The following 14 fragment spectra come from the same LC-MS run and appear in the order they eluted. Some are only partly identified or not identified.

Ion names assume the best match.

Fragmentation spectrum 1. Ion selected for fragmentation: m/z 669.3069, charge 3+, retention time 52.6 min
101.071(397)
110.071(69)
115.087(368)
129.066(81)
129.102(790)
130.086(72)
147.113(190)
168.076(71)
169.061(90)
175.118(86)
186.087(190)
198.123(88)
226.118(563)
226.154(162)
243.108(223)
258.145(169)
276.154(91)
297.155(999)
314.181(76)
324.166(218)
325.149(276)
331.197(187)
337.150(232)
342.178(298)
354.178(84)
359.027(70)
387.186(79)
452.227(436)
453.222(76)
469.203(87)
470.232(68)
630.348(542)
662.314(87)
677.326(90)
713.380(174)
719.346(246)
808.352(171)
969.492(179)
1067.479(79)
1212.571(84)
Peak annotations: {"a1": 101.071, "int. AG": 129.066, "y1-H2O": 129.102, "y1-NH3": 130.086, "y1": 147.113, "b2-H2O": 168.076, "b2-NH3": 169.061, "b2": 186.087, "int. QP-CO": 198.123, "int. QP": 226.118, "int. PK": 226.154, "b3": 243.108, "y2-H2O": 258.145, "y2": 276.154, "int. PQA": 297.155, "a4": 314.181, "b4-H2O": 324.166, "b4-NH3": 325.149, "b4": 342.178, "int. QPQ": 354.178, "y3-H2O": 387.186, "b5-H2O": 452.227, "int. PQAGD": 469.203, "b5": 470.232, "y5": 630.348, "b7-H2O": 677.326, "y6-H3PO4": 713.380, "y14-H3PO4++": 719.346, "y9-H3PO4": 969.492, "y9": 1067.479, "y12-H3PO4": 1212.571}
Peptide matches:
#1 QGGVQPQAGDGAQT[+79.9663]PKEEK with an M+1 precursor (very high)
Protein: E3 ubiquitin-protein ligase TRIM56 (TRIM56, Q9BRZ2) | Protein positions: 405-423

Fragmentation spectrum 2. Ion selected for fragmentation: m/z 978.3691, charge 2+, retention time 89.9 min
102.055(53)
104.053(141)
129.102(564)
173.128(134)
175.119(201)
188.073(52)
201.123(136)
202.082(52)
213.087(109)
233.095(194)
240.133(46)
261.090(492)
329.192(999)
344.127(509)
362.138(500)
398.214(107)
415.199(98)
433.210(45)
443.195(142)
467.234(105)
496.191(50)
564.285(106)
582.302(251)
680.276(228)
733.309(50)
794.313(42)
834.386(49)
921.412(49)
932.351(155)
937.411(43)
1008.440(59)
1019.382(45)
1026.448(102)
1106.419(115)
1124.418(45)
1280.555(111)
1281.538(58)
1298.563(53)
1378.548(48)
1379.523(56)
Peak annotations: {"E immonium": 102.055, "M immonium": 104.053, "int. TV-CO": 173.128, "y1": 175.119, "int. TV": 201.123, "int. SN": 202.082, "a2": 233.095, "b2": 261.090, "y3": 329.192, "b3-H2O": 344.127, "b3": 362.138, "y4-H3PO4": 398.214, "b4-H2O": 443.195, "y4": 496.191, "y6-H3PO4": 582.302, "y6": 680.276, "b7": 733.309, "y7": 794.313}
Peptide matches:
#1 METVSNAS[+79.9663]SSSNPSS[+79.9663]PGR with an M+1 precursor (low)
#2 METVSNASS[+79.9663]SSNPSS[+79.9663]PGR with an M+1 precursor (very low)
#3 METVSNASSS[+79.9663]SNPSS[+79.9663]PGR with an M+1 precursor (very low)
Protein: Sister chromatid cohesion protein PDS5 homolog B (PDS5B, Q9NTI5) | Protein positions: 1152-1169

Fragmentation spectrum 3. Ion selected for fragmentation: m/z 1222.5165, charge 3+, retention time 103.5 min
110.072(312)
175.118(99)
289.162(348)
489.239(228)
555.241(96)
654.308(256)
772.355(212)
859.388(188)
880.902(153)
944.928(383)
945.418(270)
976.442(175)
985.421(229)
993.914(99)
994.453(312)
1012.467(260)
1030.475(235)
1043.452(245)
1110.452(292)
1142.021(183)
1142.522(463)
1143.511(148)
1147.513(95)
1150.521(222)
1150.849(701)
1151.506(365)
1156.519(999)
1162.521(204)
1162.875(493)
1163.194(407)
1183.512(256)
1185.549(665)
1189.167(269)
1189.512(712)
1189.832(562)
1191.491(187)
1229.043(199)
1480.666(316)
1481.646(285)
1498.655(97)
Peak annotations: {"H immonium": 110.072, "y1": 175.118, "y2": 289.162, "y4": 489.239, "int. PAQEE": 555.241, "int. PAQEEV": 654.308, "y7": 772.355, "y8": 859.388, "b17-H3PO4++": 944.928, "b17++": 993.914, "b18-H3PO4++": 994.453, "b9-H3PO4": 1012.467, "b18++": 1043.452, "b9": 1110.452, "y11": 1185.549, "y14-H3PO4": 1480.666}
Peptide matches:
#1 ARRS[+79.9663]SEEVDGQHPAQEEVPES[+79.9663]PQTSGPEAENR with an M+2 precursor (low)
#2 ARRSS[+79.9663]EEVDGQHPAQEEVPES[+79.9663]PQTSGPEAENR with an M+2 precursor (low)
Protein: CapZ-interacting protein (RCSD1, Q6JBY9) | Protein positions: 264-295

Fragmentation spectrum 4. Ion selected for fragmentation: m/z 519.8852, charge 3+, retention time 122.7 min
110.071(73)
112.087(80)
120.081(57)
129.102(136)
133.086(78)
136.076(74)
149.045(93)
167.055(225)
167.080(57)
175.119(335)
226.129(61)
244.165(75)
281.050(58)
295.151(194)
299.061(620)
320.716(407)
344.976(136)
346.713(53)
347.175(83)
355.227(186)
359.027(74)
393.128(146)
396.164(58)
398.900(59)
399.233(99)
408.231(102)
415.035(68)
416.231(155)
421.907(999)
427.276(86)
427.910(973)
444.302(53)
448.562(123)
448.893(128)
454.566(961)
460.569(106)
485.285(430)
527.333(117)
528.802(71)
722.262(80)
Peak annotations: {"R-NH3 immonium": 112.087, "Y immonium": 136.076, "y1": 175.119, "b2-H3PO4": 226.129, "y5++": 320.716, "y6-H3PO4++": 355.227, "b3-H3PO4": 393.128, "y3-NH3": 427.276, "y3": 444.302, "y8-H3PO4++": 485.285}
Peptide matches:
#1 S[+79.9663]RS[+79.9663]PYS[+79.9663]PVLRR (very high)
Protein: Cyclin-dependent kinase 13 (CDK13, Q14004) | Protein positions: 395-405

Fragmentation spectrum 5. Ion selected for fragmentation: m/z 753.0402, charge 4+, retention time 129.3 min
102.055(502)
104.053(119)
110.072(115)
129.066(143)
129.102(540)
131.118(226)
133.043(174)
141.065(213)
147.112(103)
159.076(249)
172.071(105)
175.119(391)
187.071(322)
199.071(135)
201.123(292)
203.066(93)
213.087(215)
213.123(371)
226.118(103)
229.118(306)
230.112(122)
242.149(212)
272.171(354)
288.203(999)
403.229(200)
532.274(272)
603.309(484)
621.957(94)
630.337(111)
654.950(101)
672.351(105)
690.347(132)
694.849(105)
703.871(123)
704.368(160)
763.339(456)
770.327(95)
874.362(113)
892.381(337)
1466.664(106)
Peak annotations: {"E immonium": 102.055, "M immonium": 104.053, "C(cam) immonium": 133.043, "int. GE-CO": 159.076, "int. NG": 172.071, "y1": 175.119, "int. GE": 187.071, "a2": 201.123, "b2": 229.118, "int. TQ": 230.112, "y2": 288.203, "y3": 403.229, "y4": 532.274, "y5": 603.309, "y6": 763.339, "y7": 892.381}
Peptide matches:
#1 VETQS[+79.9663]DEENGRAC[+57.0215]EMNGEEC[+57.0215]AEDLR with an M+1 precursor (low)
#2 VET[+79.9663]QSDEENGRAC[+57.0215]EMNGEEC[+57.0215]AEDLR with an M+1 precursor (very low)
#3 VETQS[+79.9663]DEENGRAC[+57.0215]EMN[+0.9840]GEEC[+57.0215]AEDLR (very low)
#4 VETQS[+79.9663]DEEN[+0.9840]GRAC[+57.0215]EMNGEEC[+57.0215]AEDLR (very low)
Protein: DNA-binding protein Ikaros (IKZF1, Q13422) | Protein positions: 59-83

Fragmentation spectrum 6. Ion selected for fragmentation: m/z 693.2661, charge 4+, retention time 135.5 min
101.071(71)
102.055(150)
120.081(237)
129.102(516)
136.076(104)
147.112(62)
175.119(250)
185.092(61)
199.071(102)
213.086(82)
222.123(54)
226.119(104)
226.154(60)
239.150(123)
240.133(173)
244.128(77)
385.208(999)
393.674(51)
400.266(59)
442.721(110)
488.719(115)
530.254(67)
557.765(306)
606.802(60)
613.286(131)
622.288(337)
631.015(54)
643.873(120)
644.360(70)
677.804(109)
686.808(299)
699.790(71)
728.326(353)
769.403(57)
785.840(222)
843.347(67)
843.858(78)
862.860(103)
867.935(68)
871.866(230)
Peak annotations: {"a1": 101.071, "E immonium": 102.055, "b2-H2O++": 120.081, "Y immonium": 136.076, "y1": 175.119, "b2-H2O": 239.150, "b2-NH3": 240.133, "y5++": 385.208, "y6++": 442.721, "y8++": 557.765, "y9-H2O++": 613.286, "y9++": 622.288, "y10-H2O++": 677.804, "y10++": 686.808, "y11-H3PO4++": 728.326, "y5": 769.403, "y12-H3PO4++": 785.840, "y13-H3PO4++": 843.347, "y14-H3PO4++": 871.866}
Peptide matches:
#1 QKFNDS[+79.9663]EGDDT[+79.9663]EETEDYRQFR with an M+1 precursor (high)
Protein: Bcl-2-associated transcription factor 1 (BCLAF1, Q9NYF8) | Protein positions: 392-412

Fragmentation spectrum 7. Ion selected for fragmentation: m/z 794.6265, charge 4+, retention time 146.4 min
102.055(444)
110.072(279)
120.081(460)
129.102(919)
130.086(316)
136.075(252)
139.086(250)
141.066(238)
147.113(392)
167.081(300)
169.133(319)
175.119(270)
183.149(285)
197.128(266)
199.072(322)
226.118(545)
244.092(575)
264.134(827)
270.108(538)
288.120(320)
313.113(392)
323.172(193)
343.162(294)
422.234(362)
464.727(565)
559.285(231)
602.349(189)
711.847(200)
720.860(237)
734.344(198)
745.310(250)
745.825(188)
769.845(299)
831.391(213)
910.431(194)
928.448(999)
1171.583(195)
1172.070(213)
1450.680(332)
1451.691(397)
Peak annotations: {"E immonium": 102.055, "H immonium": 110.072, "F immonium": 120.081, "y1-H2O": 129.102, "y1-NH3": 130.086, "Y immonium": 136.075, "y1": 147.113, "b2": 244.092, "b3-H3PO4": 313.113, "int. PPQ": 323.172, "y9++": 464.727, "y5": 559.285, "b7-H3PO4": 734.344, "y8": 831.391, "y9-H2O": 910.431, "y9": 928.448, "y21++": 1171.583}
Peptide matches:
#1 NES[+79.9663]PPQVPVYNNSHKDVFLPNSAHSTSK with an M+2 precursor (high)
Protein: CASP8-associated protein 2 (CASP8AP2, Q9UKL3) | Protein positions: 873-900

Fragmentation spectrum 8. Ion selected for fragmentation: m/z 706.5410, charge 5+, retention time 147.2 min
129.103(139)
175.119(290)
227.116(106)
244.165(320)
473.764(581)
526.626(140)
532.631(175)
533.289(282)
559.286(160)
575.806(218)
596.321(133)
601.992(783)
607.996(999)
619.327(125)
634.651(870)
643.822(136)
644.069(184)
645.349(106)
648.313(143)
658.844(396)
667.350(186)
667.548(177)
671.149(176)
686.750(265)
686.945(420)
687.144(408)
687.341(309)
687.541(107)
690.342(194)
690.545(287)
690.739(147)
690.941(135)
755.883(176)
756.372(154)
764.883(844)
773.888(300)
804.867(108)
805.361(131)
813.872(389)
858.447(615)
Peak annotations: {"y1": 175.119, "b2-NH3": 227.116, "y4": 533.289, "y13+++": 559.286, "b10++": 575.806, "y15+++": 634.651, "y5": 648.313, "b12-H3PO4++": 658.844, "precursor-H3PO4^5": 686.750, "precursor-H3PO4^5 13C": 686.945, "precursor-H3PO4^5 13C2": 687.144, "y11-H2O++": 687.341, "b14-H3PO4++": 764.883, "b14-H2O++": 804.867, "b14-NH3++": 805.361, "b14++": 813.872, "y7": 858.447}
Peptide matches:
#1 SRSPITTNHRPS[+79.9663]PDPEQRPLRS[+79.9663]PLDNMIR with an M+1 precursor (low)
#2 SRS[+79.9663]PITTNHRPSPDPEQRPLRS[+79.9663]PLDNMIR with an M+1 precursor (very low)

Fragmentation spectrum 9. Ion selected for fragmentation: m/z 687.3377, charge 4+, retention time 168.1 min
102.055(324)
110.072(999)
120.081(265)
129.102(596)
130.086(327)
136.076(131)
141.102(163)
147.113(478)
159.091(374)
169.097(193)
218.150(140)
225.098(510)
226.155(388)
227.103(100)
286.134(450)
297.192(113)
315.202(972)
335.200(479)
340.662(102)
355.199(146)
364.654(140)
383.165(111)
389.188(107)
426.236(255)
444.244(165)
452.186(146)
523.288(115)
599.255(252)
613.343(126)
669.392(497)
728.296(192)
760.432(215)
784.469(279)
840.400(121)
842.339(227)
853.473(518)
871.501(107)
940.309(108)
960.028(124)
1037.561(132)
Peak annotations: {"E immonium": 102.055, "H immonium": 110.072, "F immonium": 120.081, "y1-H2O": 129.102, "y1-NH3": 130.086, "int. AP-CO": 141.102, "y1": 147.113, "W immonium": 159.091, "int. AP": 169.097, "y2": 218.150, "b2": 225.098, "int. PK": 226.155, "int. EP": 227.103, "y3-H2O": 297.192, "y3": 315.202, "y6++": 335.200, "int. PKE": 355.199, "b7-H3PO4++": 364.654, "b4": 383.165, "y4-H2O": 426.236, "y4": 444.244, "b5-H3PO4": 452.186, "int. PKEPA": 523.288, "b6-H3PO4": 599.255, "y6": 669.392, "b7-H3PO4": 728.296, "y15++": 760.432, "b15-H3PO4++": 840.400, "b8-H3PO4": 842.339, "y16++": 853.473, "b8": 940.309, "y18++": 960.028}
Peptide matches:
#1 HSSAS[+79.9663]FENVWLRPGELGGAPKEPAK with an M+2 precursor (moderate)
#2 HSS[+79.9663]ASFENVWLRPGELGGAPKEPAK with an M+2 precursor (very low)
Protein: Insulin receptor substrate 1 (IRS1, P35568) | Protein positions: 1141-1165

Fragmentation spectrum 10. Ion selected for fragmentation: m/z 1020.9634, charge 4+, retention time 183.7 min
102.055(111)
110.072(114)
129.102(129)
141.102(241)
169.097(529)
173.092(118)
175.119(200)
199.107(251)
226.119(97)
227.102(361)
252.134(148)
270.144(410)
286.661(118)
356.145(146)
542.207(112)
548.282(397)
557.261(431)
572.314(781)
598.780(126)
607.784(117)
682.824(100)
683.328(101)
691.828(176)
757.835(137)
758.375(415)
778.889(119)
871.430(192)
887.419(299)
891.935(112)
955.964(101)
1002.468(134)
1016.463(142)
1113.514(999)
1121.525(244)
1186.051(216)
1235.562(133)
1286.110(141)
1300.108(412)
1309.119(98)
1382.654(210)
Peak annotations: {"E immonium": 102.055, "int. PA-CO": 141.102, "int. PA": 169.097, "int. AT": 173.092, "y1": 175.119, "int. TP": 199.107, "int. EP": 227.102, "int. PAT-H2O": 252.134, "int. PAT": 270.144, "y5++": 286.661, "int. PEE": 356.145, "int. PEEGE": 542.207, "b4": 548.282, "y10++": 557.261, "y5": 572.314, "y11-H2O++": 598.780, "y11++": 607.784, "y13-H2O++": 682.824, "y13-H2O++ 13C": 683.328, "y13++": 691.828, "y7": 758.375, "b13++": 778.889, "b7": 871.430, "y8": 887.419, "b15++": 891.935, "b16++": 955.964, "b8": 1002.468, "y9": 1016.463, "y10": 1113.514, "b19-H3PO4++": 1121.525, "b20-H3PO4++": 1186.051, "b22-H3PO4++": 1300.108, "y13": 1382.654}
Peptide matches:
#1 RYVEPPEMIGPMRPEQFS[+79.9663]DEVEPATPEEGEPATQR with an M+2 precursor (very high)

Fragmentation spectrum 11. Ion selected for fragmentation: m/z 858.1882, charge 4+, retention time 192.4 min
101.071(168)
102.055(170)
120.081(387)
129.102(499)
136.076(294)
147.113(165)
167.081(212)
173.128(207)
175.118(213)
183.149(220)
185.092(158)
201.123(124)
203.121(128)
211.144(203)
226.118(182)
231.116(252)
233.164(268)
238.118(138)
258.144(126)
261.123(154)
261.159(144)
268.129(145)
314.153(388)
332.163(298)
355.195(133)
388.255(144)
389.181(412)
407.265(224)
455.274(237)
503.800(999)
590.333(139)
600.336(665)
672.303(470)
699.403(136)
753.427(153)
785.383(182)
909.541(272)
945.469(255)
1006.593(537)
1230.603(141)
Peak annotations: {"Q immonium": 101.071, "E immonium": 102.055, "F immonium": 120.081, "y1-H2O": 129.102, "y1": 147.113, "int. SP-H2O": 167.081, "int. TV-CO": 173.128, "int. PI-CO": 183.149, "int. SP": 185.092, "int. TV": 201.123, "int. PI": 211.144, "a2": 233.164, "y2-NH3": 258.144, "b2": 261.159, "int. PGTV": 355.195, "y3": 388.255, "int. PPIV": 407.265, "y8++": 455.274, "y9++": 503.800, "b5": 590.333, "y5": 600.336, "y6": 699.403, "y8": 909.541, "b8": 945.469, "y9": 1006.593, "b11": 1230.603}
Peptide matches:
#1 FLNKSPEEPSTPGTVVSS[+79.9663]PSISTPPIVPDIQK with an M+1 precursor (very low)
#2 FLNKSPEEPSTPGTVVS[+79.9663]SPSISTPPIVPDIQK with an M+1 precursor (very low)
#3 FLNKSPEEPSTPGTVVSSPSIS[+79.9663]TPPIVPDIQK with an M+1 precursor (very low)
#4 FLNKSPEEPSTPGTVVSSPS[+79.9663]ISTPPIVPDIQK with an M+1 precursor (very low)

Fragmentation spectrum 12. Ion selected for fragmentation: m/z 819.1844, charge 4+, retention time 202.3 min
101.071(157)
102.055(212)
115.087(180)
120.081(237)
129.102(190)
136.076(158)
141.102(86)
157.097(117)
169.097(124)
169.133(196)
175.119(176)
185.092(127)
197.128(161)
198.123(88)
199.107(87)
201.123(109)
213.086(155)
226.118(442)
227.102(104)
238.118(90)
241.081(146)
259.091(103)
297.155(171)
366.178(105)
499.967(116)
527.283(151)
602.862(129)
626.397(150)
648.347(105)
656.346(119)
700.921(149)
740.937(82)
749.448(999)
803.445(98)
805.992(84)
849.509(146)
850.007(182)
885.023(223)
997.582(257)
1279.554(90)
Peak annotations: {"Q immonium": 101.071, "E immonium": 102.055, "F immonium": 120.081, "int. AP-CO": 141.102, "int. AP": 169.097, "int. PV-CO": 169.133, "y1": 175.119, "int. PV": 197.128, "int. PQ-CO": 198.123, "a2": 201.123, "int. PQ": 226.118, "int. APQ": 297.155, "y13+++": 499.967, "y10++": 602.862, "y5": 626.397, "b6-H3PO4": 648.347, "y12++": 700.921, "y13-NH3++": 740.937, "y13++": 749.448, "y14++": 805.992, "y15++": 849.509, "y15++ 13C": 850.007, "y16++": 885.023, "y18++": 997.582, "b11": 1279.554}
Peptide matches:
#1 VERPPS[+79.9663]PFSMAPQASLPPVPPRLDLLPQR with an M+1 precursor (moderate)
#2 VERPPSPFS[+79.9663]MAPQASLPPVPPRLDLLPQR with an M+1 precursor (very low)
Protein: E3 ubiquitin-protein ligase CBL (CBL, P22681) | Protein positions: 478-506

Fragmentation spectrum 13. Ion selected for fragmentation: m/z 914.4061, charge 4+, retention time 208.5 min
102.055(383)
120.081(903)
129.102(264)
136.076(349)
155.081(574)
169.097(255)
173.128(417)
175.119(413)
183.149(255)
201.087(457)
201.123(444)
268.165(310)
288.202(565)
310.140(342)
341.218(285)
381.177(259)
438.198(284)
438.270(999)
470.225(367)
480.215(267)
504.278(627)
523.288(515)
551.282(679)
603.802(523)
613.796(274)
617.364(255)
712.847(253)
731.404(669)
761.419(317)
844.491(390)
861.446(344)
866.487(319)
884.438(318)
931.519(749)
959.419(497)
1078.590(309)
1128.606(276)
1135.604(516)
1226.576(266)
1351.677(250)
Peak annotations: {"a1": 102.055, "F immonium": 120.081, "y1": 175.119, "y2": 288.202, "int. LNL": 341.218, "y4": 504.278, "y5": 617.364, "y6": 731.404, "y7": 844.491, "y8": 931.519, "y9": 1078.590, "y10": 1135.604, "y12": 1351.677}
Peptide matches:
#1 EGAS[+79.9663]PTSSSNEDSAANGSAETSALDTGFSLNLSELR with an M+2 precursor (low)
#2 EGASPTSS[+79.9663]SNEDSAANGSAETSALDTGFSLNLSELR with an M+2 precursor (very low)
#3 EGASPTS[+79.9663]SSNEDSAANGSAETSALDTGFSLNLSELR with an M+2 precursor (very low)
#4 EGASPTSSSNEDS[+79.9663]AANGSAETSALDTGFSLNLSELR with an M+2 precursor (very low)

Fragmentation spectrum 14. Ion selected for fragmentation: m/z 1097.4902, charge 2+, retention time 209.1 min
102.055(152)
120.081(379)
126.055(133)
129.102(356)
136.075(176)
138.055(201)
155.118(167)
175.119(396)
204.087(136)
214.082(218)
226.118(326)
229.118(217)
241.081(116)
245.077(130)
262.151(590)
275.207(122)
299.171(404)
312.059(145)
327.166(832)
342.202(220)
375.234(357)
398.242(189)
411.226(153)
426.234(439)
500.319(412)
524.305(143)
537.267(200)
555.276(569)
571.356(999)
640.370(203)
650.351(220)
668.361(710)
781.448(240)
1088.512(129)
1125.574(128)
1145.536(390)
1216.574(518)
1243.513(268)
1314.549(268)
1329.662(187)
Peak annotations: {"E immonium": 102.055, "y1": 175.119, "b3-H3PO4": 214.082, "int. VE": 229.118, "y2": 262.151, "int. IAGG": 299.171, "b3": 312.059, "b4-H3PO4": 327.166, "int. IVE": 342.202, "y3": 375.234, "b5-H3PO4": 426.234, "b6-H3PO4": 555.276, "y5": 571.356, "b7-H3PO4": 668.361, "b8-H3PO4": 781.448, "y11-H3PO4": 1088.512, "y12-H3PO4": 1145.536, "y13-H3PO4": 1216.574, "y12": 1243.513, "y13": 1314.549, "y14-H3PO4": 1329.662}
Peptide matches:
#1 SGS[+79.9663]IVELIAGGGSSC[+57.0215]S[+79.9663]PVLSR with an M+1 precursor (low)
#2 S[+79.9663]GSIVELIAGGGSSC[+57.0215]S[+79.9663]PVLSR with an M+1 precursor (low)
Protein: Huntingtin (HTT, P42858) | Protein positions: 417-437

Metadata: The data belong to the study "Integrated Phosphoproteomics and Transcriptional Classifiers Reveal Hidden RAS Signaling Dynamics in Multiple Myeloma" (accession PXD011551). Species: Homo sapiens. The sample: health: multiple myeloma; strain: AMO-1; extract: phosphopeptide enrichment (Fe3+-IMAC). Protease for the digest: trypsin. Instrument: Q Exactive Plus, HCD.